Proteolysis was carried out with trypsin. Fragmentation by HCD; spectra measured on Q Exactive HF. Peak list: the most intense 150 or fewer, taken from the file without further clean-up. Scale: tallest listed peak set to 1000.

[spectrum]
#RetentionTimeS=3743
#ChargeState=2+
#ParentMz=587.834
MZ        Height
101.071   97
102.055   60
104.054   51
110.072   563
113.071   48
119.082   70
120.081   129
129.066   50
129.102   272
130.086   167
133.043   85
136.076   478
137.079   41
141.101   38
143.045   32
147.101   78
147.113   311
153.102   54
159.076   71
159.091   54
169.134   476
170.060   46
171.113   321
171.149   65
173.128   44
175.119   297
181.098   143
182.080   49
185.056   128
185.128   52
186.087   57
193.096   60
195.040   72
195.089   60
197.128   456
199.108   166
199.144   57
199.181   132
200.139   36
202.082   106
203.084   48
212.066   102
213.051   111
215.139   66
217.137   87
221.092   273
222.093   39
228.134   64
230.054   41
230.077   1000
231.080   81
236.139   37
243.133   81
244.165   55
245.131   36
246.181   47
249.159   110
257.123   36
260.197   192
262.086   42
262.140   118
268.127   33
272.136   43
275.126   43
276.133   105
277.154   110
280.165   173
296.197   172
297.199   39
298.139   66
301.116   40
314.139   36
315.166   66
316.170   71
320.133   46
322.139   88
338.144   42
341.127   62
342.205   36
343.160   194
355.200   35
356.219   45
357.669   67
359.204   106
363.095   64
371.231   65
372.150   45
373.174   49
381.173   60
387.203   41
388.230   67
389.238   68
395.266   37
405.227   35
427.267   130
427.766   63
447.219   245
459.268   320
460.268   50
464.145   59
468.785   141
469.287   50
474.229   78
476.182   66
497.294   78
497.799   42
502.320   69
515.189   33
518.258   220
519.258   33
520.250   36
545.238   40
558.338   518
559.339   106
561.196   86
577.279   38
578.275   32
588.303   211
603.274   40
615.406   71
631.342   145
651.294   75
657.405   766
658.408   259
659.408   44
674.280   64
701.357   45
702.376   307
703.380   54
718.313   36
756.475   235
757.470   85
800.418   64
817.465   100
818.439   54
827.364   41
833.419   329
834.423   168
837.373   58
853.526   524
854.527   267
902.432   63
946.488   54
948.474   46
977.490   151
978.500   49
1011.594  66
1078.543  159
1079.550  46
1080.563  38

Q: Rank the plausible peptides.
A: YGTPVVVAVNR
Probability correct: 0.99

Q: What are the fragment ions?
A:
- immonium Y, 136.076
- immonium Y iso1, 137.079
- y1, 175.119
- a2, 193.096
- b2, 221.092
- b2 iso1, 222.093
- y2-NH3, 272.136
- int(PVV), 296.197
- int(PVV) iso1, 297.199
- b3, 322.139
- int(GTPV), 355.200
- y3, 388.230
- int(PVVV), 395.266
- y8++, 427.267
- y8++ iso1, 427.766
- y4, 459.268
- y4 iso1, 460.268
- y9-H2O++, 468.785
- y9-H2O++ iso1, 469.287
- y10-H2O++, 497.294
- y10-H2O++ iso1, 497.799
- b5, 518.258
- b5 iso1, 519.258
- y5, 558.338
- y5 iso1, 559.339
- y6, 657.405
- y6 iso1, 658.408
- y6 iso2, 659.408
- y7, 756.475
- y8, 853.526
- y8 iso1, 854.527
- y10, 1011.594
Likely co-fragmented peptide: DNIMALAGQDK/2 at m/z 588.29, with y1 147.113, b2 230.077, y2 262.140, b3 343.160, y4 447.219, b5 545.238, y6 631.342, y7 702.376, y8 833.419